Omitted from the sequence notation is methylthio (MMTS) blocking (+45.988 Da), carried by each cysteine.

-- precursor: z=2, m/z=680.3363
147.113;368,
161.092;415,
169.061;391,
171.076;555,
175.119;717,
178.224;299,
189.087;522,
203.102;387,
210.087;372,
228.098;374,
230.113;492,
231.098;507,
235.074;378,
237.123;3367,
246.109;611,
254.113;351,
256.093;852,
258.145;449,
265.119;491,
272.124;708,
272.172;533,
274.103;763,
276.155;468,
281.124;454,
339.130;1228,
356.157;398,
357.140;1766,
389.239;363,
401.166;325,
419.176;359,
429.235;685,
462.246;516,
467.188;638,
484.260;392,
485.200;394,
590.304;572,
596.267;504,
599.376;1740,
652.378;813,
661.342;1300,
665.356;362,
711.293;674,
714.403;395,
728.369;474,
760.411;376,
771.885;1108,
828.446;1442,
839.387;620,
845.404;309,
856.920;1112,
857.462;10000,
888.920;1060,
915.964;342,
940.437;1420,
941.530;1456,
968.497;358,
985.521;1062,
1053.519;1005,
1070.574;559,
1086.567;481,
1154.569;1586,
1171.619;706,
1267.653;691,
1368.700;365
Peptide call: (ac)-SGSTQPVAQTWR
ID confidence: confident, 99%
Modifications: acetylation on the N-terminus; Molecular formula: C58H90N18O20; Calculated mass: 1358.6579 Da; Explained intensity: 39%; Bond coverage: 8 of 11; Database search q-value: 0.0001; Protein match: Nuclear receptor corepressor 2 (Ncor2, Q9WU42); Order taken from the database: S1-S3, T10-W11
Assignments:
* 169.061 = b2-H2O
* 175.119 = y1
* 246.109 = a3
* 256.093 = b3-H2O
* 274.103 = b3
* 357.140 = b4-H2O
* 429.235 = y7++
* 462.246 = y3
* 484.260 = y8-H2O++
* 485.200 = b5-H2O
* 590.304 = y4
* 661.342 = y5
* 760.411 = y6
* 857.462 = y7
* 968.497 = y8-NH3
* 985.521 = y8
* 1086.567 = y9
Looks chimeric with: STTELNDPLIEK (2+), giving y1 147.113, b2 189.087, y2 276.155, y3 389.239, b4 419.176, y5 599.376, y6 714.403, y7 828.446, y8 941.530, y9 1070.574, y10 1171.619

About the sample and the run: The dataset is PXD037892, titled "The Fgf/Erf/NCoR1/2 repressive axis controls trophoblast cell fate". The sample under study is from Mus musculus. The proteins had been digested by trypsin. Ions fragmented via HCD.